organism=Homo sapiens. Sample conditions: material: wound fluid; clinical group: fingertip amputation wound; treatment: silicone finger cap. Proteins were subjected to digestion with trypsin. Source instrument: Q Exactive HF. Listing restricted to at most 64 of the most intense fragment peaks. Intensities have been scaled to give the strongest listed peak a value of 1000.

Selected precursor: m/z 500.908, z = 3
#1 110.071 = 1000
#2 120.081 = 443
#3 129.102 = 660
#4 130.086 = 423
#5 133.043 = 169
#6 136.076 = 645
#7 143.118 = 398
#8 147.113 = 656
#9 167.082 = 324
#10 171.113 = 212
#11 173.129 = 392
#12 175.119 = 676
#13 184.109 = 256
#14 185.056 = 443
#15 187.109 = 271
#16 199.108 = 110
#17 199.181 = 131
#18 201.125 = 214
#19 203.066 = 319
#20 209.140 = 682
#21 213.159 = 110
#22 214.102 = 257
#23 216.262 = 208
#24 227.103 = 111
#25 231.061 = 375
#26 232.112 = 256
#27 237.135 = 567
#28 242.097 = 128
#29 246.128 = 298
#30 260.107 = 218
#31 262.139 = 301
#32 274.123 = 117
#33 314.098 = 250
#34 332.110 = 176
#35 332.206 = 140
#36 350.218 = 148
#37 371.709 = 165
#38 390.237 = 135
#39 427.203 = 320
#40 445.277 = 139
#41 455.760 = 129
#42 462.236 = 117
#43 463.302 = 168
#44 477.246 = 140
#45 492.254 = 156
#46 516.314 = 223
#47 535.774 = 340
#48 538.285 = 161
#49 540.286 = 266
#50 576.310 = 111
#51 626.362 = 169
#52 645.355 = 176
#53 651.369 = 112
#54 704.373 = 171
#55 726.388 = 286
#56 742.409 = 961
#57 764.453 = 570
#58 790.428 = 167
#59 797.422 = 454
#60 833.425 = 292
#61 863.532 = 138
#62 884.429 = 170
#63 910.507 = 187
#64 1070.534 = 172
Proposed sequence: DDTVC[+57.0215]LAK[+58.0055]LHDR (confidence 75%); or other (confidence 25%)
Neutral mass: 1499.702 Da
Assignments: 175.12 y1, 427.20 y3, 214.10 y3++, 540.29 y4, 726.39 y5, 797.42 y6, 910.51 y7, 455.76 y7++, 1070.53 y8, 535.77 y8++, 231.06 b2, 332.11 b3, 262.14 y4-NH3++, 576.31 y9-H2O++, 314.10 b3-H2O, 203.07 a2, 110.07 imm. H, 133.04 imm. C(cam)